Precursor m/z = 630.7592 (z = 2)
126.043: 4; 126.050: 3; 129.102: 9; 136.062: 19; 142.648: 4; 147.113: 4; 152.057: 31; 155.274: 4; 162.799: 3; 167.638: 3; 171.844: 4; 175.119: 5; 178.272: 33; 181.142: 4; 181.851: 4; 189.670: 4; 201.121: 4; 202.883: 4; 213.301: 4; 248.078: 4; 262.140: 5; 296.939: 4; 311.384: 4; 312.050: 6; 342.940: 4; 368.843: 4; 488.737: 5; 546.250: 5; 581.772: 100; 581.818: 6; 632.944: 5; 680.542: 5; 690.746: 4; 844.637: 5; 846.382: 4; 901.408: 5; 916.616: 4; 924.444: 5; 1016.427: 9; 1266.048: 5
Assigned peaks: none made
Suggested sequence: no reliable match

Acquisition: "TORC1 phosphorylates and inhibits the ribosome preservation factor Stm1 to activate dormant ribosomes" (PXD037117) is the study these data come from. Organisms in this study: Saccharomyces cerevisiae and Homo sapiens. Sample details: extract: phosphopeptides (Fe(III)-IMAC enrichment). The instrument used was Orbitrap Fusion Lumos.